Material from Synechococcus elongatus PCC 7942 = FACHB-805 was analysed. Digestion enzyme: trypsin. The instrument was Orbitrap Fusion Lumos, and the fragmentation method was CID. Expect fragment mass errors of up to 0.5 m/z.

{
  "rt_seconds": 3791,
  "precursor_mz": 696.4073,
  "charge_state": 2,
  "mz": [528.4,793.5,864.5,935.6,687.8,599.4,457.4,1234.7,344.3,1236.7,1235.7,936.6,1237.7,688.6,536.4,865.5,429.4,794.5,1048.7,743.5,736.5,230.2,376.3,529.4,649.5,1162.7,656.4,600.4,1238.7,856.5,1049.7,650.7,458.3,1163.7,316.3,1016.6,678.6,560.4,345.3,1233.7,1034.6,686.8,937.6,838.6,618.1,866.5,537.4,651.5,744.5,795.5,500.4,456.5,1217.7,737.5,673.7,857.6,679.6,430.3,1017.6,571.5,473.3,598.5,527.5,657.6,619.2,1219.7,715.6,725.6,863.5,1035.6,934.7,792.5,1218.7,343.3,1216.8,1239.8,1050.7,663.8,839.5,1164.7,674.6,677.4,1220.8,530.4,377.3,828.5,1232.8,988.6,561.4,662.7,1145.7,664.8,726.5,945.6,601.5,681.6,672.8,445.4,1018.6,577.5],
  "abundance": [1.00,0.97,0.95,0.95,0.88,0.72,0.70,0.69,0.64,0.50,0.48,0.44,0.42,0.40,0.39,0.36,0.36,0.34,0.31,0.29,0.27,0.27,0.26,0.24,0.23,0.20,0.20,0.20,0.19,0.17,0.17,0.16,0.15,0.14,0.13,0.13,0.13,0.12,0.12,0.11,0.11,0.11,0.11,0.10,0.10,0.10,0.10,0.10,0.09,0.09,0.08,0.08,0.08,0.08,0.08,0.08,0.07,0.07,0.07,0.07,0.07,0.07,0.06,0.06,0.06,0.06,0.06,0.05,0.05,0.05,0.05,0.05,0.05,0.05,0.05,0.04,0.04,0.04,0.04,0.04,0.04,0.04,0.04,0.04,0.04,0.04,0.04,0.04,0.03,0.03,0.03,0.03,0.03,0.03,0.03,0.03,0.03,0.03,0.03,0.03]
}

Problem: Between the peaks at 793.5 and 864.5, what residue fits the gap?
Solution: A residue mass of 71.0, that of alanine (A), matches the observed gap of 71.0.

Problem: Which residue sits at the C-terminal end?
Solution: K = lysine.

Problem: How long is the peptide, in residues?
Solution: The peptide has 9 residues.

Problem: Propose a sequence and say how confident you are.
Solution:
- [TMT6plex]-NLAAGSLC[Carbamidomethyl]K[TMT6plex] (very high, 99%)

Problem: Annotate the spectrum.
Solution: 316.3 (a1), 344.3 (b1), 376.3 (y1), 377.3 (y1 13C), 429.4 (a2), 457.4 (b2), 458.3 (b2 13C), 500.4 (a3), 528.4 (b3), 529.4 (b3 13C), 536.4 (y2), 537.4 (y2 13C), 599.4 (b4), 600.4 (b4 13C), 649.5 (y3), 656.4 (b5), 657.6 (b5 13C), 687.8 (precursor-18^2), 725.6 (b6-18), 736.5 (y4), 737.5 (y4 13C), 743.5 (b6), 744.5 (b6 13C), 793.5 (y5), 794.5 (y5 13C), 828.5 (a7), 838.6 (b7-18), 856.5 (b7), 857.6 (b7 13C), 864.5 (y6), 865.5 (y6 13C), 935.6 (y7), 936.6 (y7 13C), 988.6 (a8), 1016.6 (b8), 1017.6 (b8 13C), 1048.7 (y8), 1049.7 (y8 13C)